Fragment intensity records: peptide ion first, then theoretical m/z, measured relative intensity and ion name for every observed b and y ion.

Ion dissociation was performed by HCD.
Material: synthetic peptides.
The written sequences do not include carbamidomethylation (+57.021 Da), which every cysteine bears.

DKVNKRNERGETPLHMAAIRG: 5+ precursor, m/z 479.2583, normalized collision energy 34
232.140 17 y2
244.129 34 b2
309.673 69 y6++
343.198 17 b3
345.224 69 y3
378.203 207 y7++
416.262 396 y4
442.901 17 b11+++
470.254 34 y13+++
476.583 190 b12+++
483.271 34 y9++
487.299 999 y5
508.934 172 b13+++
513.268 103 y14+++
533.795 34 y10++
546.629 138 b14+++
570.815 34 b9++
592.315 52 b15+++
618.339 603 y6
663.847 17 b11++
714.371 138 b12++
755.398 52 y7
819.440 190 b14++

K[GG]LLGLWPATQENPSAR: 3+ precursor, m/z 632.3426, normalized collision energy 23
175.119 20 y1
215.624 20 y4++
246.156 10 y2
272.646 10 y5++
333.188 10 y3
356.229 40 b2
401.196 40 y7++
413.253 80 b6++
430.241 210 y4
451.720 160 y8++
461.779 120 b7++
469.313 60 b3
497.298 90 b8++
526.335 10 b4
535.765 999 y10++
544.284 210 y5
547.821 70 b9++
611.851 40 b10++
628.805 190 y11++
639.419 280 b5
673.326 310 y6
676.372 70 b11++
713.857 20 y13++
733.394 40 b12++
770.399 30 y14++
801.385 250 y7
825.498 839 b6
902.433 320 y8
973.470 110 y9
993.588 130 b8
1070.522 170 y10
1094.636 40 b9
1222.694 10 b10

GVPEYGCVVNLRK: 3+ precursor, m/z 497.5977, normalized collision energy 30
147.113 86 y1
157.097 185 b2
265.674 43 y4++
303.214 57 y2
315.208 71 y5++
364.742 14 y6++
416.298 100 y3
444.758 71 y7++
473.269 171 y8++
530.341 770 y4
554.800 699 y9++
619.322 414 y10++
629.409 528 y5
667.848 999 y11++
728.478 157 y6
888.508 71 y7
945.530 243 y8
1108.593 271 y9
1237.636 57 y10

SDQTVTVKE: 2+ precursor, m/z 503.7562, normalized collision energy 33
148.060 999 y1
203.066 430 b2
276.155 729 y2
331.125 170 b3
375.224 140 y3
402.727 50 y7++
430.230 50 b8++
432.173 150 b4
476.271 569 y4
575.340 350 y5
676.388 450 y6
804.446 240 y7
919.473 60 y8

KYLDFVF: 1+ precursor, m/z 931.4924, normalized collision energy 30
265.155 100 y2
292.166 210 b2
405.250 619 b3
520.277 689 b4
667.345 809 b5
766.413 999 b6

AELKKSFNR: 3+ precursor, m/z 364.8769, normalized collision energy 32
175.119 649 y1
201.087 130 b2
289.162 150 y2
326.182 60 y5++
436.230 230 y3
446.772 80 y7++
511.293 40 y8++
523.262 949 y4
651.357 999 y5
779.452 150 y6

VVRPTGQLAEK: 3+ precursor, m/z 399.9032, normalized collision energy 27
147.113 160 y1
199.144 70 b2
276.155 80 y2
347.193 140 y3
355.245 40 b3
369.716 50 b7++
422.232 30 y8++
426.259 20 b8++
460.277 240 y4
500.283 480 y9++
549.817 999 y10++
553.346 30 b5
588.335 30 y5
610.367 90 b6
738.426 120 b7
843.457 40 y8

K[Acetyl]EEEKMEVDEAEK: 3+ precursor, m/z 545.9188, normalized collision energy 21
147.113 120 y1
276.155 20 y2
296.135 20 y5++
300.155 300 b2
343.671 50 b5++
345.669 70 y6++
347.193 90 y3
409.192 100 b6++
410.190 30 y7++
429.198 80 b3
473.713 569 b7++
475.710 220 y8++
476.235 170 y4
523.247 220 b8++
539.758 130 y9++
558.241 140 b4
580.761 210 b9++
591.262 420 y5
604.279 240 y10++
645.282 110 b10++
668.800 999 y11++
680.800 110 b11++
686.336 150 b5
690.330 430 y6
733.322 370 y12++
745.322 110 b12++
817.376 60 b6
819.373 290 y7
946.419 120 b7
950.414 70 y8
1045.487 20 b8

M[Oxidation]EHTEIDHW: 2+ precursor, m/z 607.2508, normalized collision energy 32
205.097 280 y1
277.085 120 b2
342.156 500 y2
414.144 280 b3
436.676 40 b7++
457.183 180 y3
469.212 709 y7++
505.206 370 b8++
515.192 140 b4
533.733 80 y8++
570.267 150 y4
644.234 230 b5
699.310 200 y5
757.319 140 b6
800.357 569 y6
872.345 999 b7
937.416 320 y7
1009.404 160 b8
1066.459 70 y8

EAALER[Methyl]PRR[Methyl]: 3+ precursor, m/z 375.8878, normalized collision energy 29
189.135 509 y1
201.087 110 b2
221.648 170 y3++
272.124 20 b3
306.706 310 y4++
371.228 220 y5++
427.770 280 y6++
442.288 110 y3
463.288 999 y7++
469.264 290 b8++
498.807 639 y8++

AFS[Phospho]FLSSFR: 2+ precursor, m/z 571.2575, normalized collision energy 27
175.119 50 y1
219.113 280 b2
305.171 30 y5++
322.187 50 y2
386.111 140 b3
409.219 200 y3
496.251 999 y4
533.180 20 b4
535.739 80 y8++
609.336 709 y5
646.264 20 b5
756.404 310 y6
923.402 490 y7

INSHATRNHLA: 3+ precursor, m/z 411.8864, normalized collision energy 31
203.139 210 y2
228.134 160 b2
315.166 30 b3
340.198 70 y3
391.717 40 y7++
447.731 100 b8++
452.225 80 b4
460.246 629 y8++
503.762 569 y9++
516.260 490 b9++
560.784 999 y10++
610.342 60 y5
711.390 360 y6
782.427 729 y7
894.454 80 b8
919.486 150 y8

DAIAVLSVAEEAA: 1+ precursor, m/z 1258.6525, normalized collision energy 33
187.071 30 b2
300.155 370 b3
371.193 949 b4
470.261 999 b5
490.214 10 y5
583.345 340 b6
670.377 210 b7
769.445 40 b8
840.483 90 b9